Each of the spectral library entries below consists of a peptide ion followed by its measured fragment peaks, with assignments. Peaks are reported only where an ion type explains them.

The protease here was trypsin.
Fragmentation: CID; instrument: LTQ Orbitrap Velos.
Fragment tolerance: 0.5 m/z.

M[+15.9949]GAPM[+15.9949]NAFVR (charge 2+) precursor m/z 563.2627
205.02 16 b2
248.15 4 a3
276.11 20 b3
421.32 8 y3
425.86 21 y7^2
461.43 11 y8^2
492.37 4 y4
554.49 28 precursor-H2O^2
606.40 3 y5
688.32 3 b7-NH3
705.33 3 b7
850.51 100 y7
851.50 36 y7 M+1
951.41 3 b9
Certainty: 99%

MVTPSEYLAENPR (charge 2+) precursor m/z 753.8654
272.12 4 y2
332.16 10 b3
386.23 9 y3
515.21 8 y4
516.31 2 b5
586.34 16 y5
587.37 3 y5 M+1
588.45 72 y10^2
627.35 2 b6-H2O
630.07 27 y11-H2O^2
638.99 100 y11^2
645.40 3 b6
699.40 9 y6
700.51 2 y6 M+1
744.93 21 precursor-H2O^2
790.40 3 b7-H2O
808.40 3 b7
809.51 1 b7 M+1
862.46 13 y7
863.51 4 y7 M+1
903.50 2 b8-H2O
921.39 9 b8
922.50 2 b8 M+1
991.49 2 y8
992.53 6 b9
993.53 2 b9 M+1
1078.54 5 y9
1079.59 2 y9 M+1
1121.54 8 b10
1122.62 3 b10 M+1
1175.63 54 y10
1176.61 23 y10 M+1
1235.59 5 b11
1236.61 3 b11 M+1
1276.65 13 y11
1277.69 7 y11 M+1
Certainty: 99%

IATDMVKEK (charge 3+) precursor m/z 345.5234
157.10 6 a2
185.07 8 b2
425.85 74 y7^2
452.35 21 y8-H2O^2
461.35 100 y8^2
503.31 3 y4
Certainty: 99%